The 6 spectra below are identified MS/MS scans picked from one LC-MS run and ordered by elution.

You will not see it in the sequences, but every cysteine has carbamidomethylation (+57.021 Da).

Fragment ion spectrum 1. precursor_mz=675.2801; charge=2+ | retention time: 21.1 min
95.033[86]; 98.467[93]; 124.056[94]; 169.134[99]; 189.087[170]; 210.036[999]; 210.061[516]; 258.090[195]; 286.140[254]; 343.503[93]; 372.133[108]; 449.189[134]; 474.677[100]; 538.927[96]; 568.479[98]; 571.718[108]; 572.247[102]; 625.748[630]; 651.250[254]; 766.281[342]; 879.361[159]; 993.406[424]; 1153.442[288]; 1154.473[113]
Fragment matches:
169.134: a2+
258.090: int PC
372.133: int PCN
449.189: y3+
625.748: y10++
651.250: y5+
766.281: y6+
879.361: y7+
993.406: y8+
1153.442: y9+
Interpretation: VPCNIDSDCNR
Estimated confidence: 0.99
Next best: n/a
Mods: only the fixed ones | Molecular formula: C51H84N18O21S2 | Calculated mass: 1348.5500 Da | Error: -3.2 ppm

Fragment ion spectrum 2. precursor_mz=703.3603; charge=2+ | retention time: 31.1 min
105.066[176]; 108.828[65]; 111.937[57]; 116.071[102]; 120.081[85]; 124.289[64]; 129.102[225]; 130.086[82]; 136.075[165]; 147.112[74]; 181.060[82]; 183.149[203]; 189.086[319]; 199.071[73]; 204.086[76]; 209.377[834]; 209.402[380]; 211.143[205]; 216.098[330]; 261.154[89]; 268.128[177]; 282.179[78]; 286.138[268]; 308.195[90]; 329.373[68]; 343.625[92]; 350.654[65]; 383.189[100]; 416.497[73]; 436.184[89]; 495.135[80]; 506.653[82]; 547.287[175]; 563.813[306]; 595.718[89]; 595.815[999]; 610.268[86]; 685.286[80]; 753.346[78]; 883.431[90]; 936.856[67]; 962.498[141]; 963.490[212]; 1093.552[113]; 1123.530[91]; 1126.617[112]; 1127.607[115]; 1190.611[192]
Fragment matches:
120.081: imm F
129.102: y1-H2O+
130.086: y1-NH3+
147.112: y1+
199.071: b2-NH3+
216.098: b2+
261.154: y2+
308.195: int PPL
547.287: y9++
563.813: y10-CH4SO++
595.815: y10++
883.431: y7+
1093.552: y9+
1126.617: y10-CH4SO+
1190.611: y10+
Interpretation: SQPPLFTQM[Oxidation]VNK
Estimated confidence: 0.90
Next best: n/a
Mods: oxidation on M9 | Molecular formula: C62H100N16O19S | Calculated mass: 1404.7071 Da | Error: -0.8 ppm

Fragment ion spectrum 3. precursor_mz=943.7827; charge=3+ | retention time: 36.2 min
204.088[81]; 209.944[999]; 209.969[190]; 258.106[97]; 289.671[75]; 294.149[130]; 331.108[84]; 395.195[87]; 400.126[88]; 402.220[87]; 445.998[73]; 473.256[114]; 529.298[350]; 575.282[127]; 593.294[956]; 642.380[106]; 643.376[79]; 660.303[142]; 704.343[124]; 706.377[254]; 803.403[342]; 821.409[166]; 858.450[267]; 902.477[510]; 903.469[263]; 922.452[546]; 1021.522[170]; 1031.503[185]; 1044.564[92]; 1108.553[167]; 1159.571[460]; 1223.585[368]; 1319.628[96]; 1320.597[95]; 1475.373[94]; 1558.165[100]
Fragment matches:
258.106: int EQ
294.149: y2+
395.195: y3+
402.220: b3+
473.256: b4+
529.298: y5-CH4SO+
575.282: y5-H2O+
593.294: y5+
642.380: y6-CH4SO+
660.303: b12++
704.343: b7+
706.377: y6+
803.403: b8+
821.409: y7+
858.450: y8-CH4SO+
902.477: b9+
922.452: y8+
1021.522: y9+
1031.503: b10+
1108.553: y10+
1159.571: b11+
1223.585: y11+
1319.628: b12+
Interpretation: KLCASGSVVEQCSTVDSVTDLPTTM[Oxidation]K
Estimated confidence: 0.99
Next best: n/a
Mods: oxidation on M25 | Molecular formula: C115H197N31O45S3 | Calculated mass: 2828.3242 Da | Error: +0.7 ppm

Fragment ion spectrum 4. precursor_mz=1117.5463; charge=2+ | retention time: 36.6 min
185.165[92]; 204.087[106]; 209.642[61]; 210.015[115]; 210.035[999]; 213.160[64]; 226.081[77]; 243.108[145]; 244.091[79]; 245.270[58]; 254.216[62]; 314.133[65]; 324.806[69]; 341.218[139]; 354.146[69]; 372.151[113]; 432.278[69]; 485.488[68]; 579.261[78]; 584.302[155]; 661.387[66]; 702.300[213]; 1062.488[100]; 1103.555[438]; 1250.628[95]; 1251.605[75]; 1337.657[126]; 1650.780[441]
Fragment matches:
185.165: a2+
213.160: b2+
314.133: int EPS
341.218: b3+
372.151: int QNE
432.278: y4+
584.302: b5+
661.387: y6+
1103.555: y10+
1250.628: y11+
1337.657: y12+
1650.780: y15+
Interpretation: IVQNEPSESFPDTETQTLAK
Estimated confidence: 0.90
Next best: n/a
Mods: none | Molecular formula: C96H152N24O37 | Calculated mass: 2233.0750 Da | Error: +1.4 ppm

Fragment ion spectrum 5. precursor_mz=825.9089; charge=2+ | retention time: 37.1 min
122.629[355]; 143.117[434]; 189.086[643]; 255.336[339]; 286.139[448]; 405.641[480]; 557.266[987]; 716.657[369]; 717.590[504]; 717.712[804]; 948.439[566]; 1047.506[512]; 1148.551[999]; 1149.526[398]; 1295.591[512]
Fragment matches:
143.117: a2+
557.266: y5+
948.439: y8+
1047.506: y9+
1148.551: y10+
Interpretation: VAGGAFTVYLDHGESK
Estimated confidence: 0.90
Next best: n/a
Mods: none | Molecular formula: C74H111N19O24 | Calculated mass: 1649.8049 Da | Error: -1.0 ppm

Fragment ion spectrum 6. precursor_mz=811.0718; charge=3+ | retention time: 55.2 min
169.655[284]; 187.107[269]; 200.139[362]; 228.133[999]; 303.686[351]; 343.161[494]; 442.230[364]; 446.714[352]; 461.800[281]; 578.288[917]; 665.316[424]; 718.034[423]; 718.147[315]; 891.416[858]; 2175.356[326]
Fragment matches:
187.107: y2-NH3+
200.139: a2+
228.133: b2+
343.161: b3+
442.230: b4+
578.288: y5+
665.316: y6+
891.416: y8+
Interpretation: NLDVLENTLLDVSNPESPNYGK
Estimated confidence: 0.90
Next best: n/a
Mods: none | Molecular formula: C105H167N27O39 | Calculated mass: 2430.1914 Da | Error: +0.9 ppm

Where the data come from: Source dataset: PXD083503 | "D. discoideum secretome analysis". The sample originates from Dictyostelium discoideum. The study asks which proteins starved Dictyostelium discoideum amoebae secrete, to list candidate bacteriolytic effectors acting against Pseudomonas aeruginosa. Secreted proteins from a cell-free supernatant of starved cells were identified by LC-MS/MS in a single run. Cells starved 6 h at 50 million cells/mL in phosphate buffer-sorbitol with CaCl2; supernatant cleared by successive centrifugations and 0.22 µm filtration; proteins identified by ESI-LC-MS/MS on a Q Exactive. Sample details: material: culture supernatant (secretome); treatment: starvation; time: 6 h; medium: phosphate buffer-sorbitol with 100 µM CaCl2. The peptides come from proteins digested with trypsin. Measured on Q Exactive.